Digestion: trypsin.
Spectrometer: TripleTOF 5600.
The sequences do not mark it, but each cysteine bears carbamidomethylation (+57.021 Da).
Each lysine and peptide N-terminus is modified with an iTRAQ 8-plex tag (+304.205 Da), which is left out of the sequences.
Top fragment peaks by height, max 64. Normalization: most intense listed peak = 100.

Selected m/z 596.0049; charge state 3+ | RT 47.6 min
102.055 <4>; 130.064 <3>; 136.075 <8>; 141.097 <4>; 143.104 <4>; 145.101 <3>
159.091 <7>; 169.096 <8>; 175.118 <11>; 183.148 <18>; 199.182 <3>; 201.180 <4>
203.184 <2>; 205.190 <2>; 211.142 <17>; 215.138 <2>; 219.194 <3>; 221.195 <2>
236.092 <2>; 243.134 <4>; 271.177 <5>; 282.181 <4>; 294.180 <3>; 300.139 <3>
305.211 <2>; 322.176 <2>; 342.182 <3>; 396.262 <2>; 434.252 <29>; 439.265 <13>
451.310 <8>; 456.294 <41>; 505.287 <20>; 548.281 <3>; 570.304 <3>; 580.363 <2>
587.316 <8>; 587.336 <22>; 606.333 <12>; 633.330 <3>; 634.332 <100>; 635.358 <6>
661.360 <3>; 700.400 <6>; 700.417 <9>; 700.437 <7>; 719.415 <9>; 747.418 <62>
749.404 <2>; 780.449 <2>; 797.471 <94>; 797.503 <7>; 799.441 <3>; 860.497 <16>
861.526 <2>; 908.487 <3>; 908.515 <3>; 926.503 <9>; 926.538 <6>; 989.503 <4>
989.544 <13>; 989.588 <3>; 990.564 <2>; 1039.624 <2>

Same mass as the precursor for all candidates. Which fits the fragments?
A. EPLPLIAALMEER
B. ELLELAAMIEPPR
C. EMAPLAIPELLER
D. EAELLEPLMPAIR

(D)
In terms of matched b and y ions, the counts are 2 for A, 2 for B, 2 for C and 12 for D.

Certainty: 0.99
Annotation:
- immonium E, 102.055
- internal PA, 169.096
- y1+, 175.118
- internal PL-CO, 183.148
- internal PL, 211.142
- internal EL-CO, 215.138
- internal EL, 243.134
- y2-NH3+, 271.177
- internal PAI, 282.181
- internal MPA, 300.139
- intact tag, 305.211
- internal PLM, 342.182
- b1+, 434.252
- y4-NH3+, 439.265
- y4+, 456.294
- b2+, 505.287
- y5-NH3+, 570.304
- y5+, 587.336
- a3+, 606.333
- b3+, 634.332
- y6+, 700.417
- b4+, 747.418
- y7-NH3+, 780.449
- y7+, 797.471
- b5+, 860.497
- y8-H2O+, 908.515
- y8+, 926.503
- b6+, 989.544